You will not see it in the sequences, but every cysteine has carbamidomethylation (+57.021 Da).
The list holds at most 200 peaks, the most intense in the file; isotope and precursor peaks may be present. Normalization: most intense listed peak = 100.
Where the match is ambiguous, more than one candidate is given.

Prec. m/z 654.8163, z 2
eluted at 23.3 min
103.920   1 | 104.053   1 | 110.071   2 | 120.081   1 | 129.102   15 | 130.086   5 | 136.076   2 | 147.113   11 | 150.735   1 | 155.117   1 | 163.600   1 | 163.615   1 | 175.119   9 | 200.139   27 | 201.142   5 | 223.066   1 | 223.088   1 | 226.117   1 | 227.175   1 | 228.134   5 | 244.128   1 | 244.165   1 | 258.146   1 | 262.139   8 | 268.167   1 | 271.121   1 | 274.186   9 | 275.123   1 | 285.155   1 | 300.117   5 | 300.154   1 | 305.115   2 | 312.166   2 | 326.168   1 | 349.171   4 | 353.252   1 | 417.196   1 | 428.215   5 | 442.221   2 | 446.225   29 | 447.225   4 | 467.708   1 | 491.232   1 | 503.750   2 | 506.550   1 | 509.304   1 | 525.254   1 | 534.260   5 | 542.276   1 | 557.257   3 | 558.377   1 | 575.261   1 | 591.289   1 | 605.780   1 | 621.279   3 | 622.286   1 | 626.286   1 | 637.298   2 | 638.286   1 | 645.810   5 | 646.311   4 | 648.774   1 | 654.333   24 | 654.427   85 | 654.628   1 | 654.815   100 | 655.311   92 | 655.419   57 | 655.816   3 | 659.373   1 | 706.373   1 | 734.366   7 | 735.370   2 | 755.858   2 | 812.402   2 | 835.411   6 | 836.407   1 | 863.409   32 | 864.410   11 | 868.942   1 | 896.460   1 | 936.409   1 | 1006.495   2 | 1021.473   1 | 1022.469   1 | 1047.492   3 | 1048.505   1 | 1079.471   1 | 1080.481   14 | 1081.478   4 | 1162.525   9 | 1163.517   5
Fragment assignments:
m/z 104.053: imm(M)
m/z 120.081: imm(F)
m/z 129.102: y1-H2O
m/z 130.086: y1-NH3
m/z 147.113: y1
m/z 244.128: y2-H2O
m/z 262.139: y2
m/z 271.121: b2-NH3
m/z 300.117: internal PSD
m/z 300.154: internal GIE
m/z 349.171: y3
m/z 417.196: b3
m/z 428.215: y4-H2O
m/z 446.225: y4
m/z 447.225: internal EFGI
m/z 557.257: y5-H2O
m/z 575.261: y5
m/z 621.279: b5
m/z 622.286: b5 13C
m/z 645.810: p-H2O²⁺
m/z 646.311: p-H2O²⁺ 13C
m/z 654.815: p²⁺
m/z 655.311: p²⁺ 13C
m/z 655.816: p²⁺ 13C2
m/z 706.373: a6
m/z 734.366: b6
m/z 735.370: b6 13C
m/z 835.411: a7
m/z 836.407: a7 13C
m/z 863.409: b7
m/z 864.410: b7 13C
m/z 1021.473: y9
m/z 1022.469: y9 13C
m/z 1047.492: b9
m/z 1162.525: b10
Candidate sequences:
1. MREFGIEPSDK [99%]
Modified residues: none
Theoretical neutral mass: 1307.6180 Da
Precursor error: +0.0 ppm
Cleavages seen: 8 of 10
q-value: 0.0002
Source protein: Proline dehydrogenase (PSYICH_LOCUS14308, A0A9P0D8L2)
Position in protein: 529-539
Neutral mass: 1307.618 Da
Residues whose order the peaks leave open: M1-R2, F4-G5

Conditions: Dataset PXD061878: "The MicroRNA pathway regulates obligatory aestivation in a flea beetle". Taxon: Psylliodes chrysocephalus. The sample: material: whole body, adult females (pool of 4). Proteolysis was carried out with trypsin. The instrument in this experiment was Q Exactive; ions were fragmented by HCD.